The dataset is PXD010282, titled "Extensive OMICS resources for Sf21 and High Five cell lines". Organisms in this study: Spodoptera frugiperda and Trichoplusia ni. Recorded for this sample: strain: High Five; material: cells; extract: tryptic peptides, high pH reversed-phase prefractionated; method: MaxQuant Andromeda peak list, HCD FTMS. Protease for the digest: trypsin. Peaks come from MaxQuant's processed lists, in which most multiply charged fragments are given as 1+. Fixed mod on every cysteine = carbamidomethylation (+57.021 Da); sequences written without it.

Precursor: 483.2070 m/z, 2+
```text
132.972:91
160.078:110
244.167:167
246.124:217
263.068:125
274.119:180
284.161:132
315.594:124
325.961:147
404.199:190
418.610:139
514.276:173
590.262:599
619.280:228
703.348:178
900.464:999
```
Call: M(ox)DLGECPK
Certainty: secure
Modifications: oxidation on M1
Theoretical neutral mass: 964.3994 Da
Precursor mass error: +0.0 ppm
Intensity explained: 33%
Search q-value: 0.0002
Order taken from the database: M1-D2, G4-E5, P7-K8
Ion assignments:
mz,ion
244.167,y2
263.068,b2
404.199,y3
590.262,y5
703.348,y6